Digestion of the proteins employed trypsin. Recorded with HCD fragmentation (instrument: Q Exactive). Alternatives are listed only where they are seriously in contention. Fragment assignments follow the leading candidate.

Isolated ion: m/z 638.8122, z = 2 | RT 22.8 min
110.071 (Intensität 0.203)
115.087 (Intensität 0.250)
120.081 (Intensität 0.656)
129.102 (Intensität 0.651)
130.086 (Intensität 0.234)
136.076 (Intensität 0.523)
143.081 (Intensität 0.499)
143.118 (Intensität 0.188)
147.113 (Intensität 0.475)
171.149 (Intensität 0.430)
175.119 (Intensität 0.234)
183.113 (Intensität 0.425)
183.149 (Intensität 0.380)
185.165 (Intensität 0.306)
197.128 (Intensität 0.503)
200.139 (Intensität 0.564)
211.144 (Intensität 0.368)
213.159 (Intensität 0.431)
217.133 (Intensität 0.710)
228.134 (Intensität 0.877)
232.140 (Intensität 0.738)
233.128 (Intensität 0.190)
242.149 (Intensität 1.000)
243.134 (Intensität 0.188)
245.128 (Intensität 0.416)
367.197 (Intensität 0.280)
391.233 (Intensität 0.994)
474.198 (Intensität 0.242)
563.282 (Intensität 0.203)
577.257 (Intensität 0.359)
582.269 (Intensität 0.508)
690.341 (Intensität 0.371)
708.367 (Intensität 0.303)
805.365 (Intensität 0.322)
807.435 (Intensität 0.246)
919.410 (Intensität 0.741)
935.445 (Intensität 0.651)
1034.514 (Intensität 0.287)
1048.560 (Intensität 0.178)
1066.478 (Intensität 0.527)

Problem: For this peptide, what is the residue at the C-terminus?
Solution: That is arginine (R).

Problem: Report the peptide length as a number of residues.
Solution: Peptide length = 11 residues.

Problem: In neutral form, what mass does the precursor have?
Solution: It comes to 1275.610 Da, via (m/z − 1.00728) × 2.

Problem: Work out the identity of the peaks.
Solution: 120.081 immonium F, 175.119 y1, 183.149 a2, 211.144 b2, 232.140 y2, 474.198 internal PFND, 577.257 y5, 582.269 y10 2+, 690.341 y6, 805.365 y7, 919.410 y8, 1066.478 y9

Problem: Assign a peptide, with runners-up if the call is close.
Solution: LPFNDITEDGR
Conf.: 0.99
Likely also present: AAVVGDTVGDPFK (2+, m/z 638.33): 143.081 b2, 147.113 y1, 242.149 b3, 391.233 y3, 563.282 y5, 935.445 y9, 1034.514 y10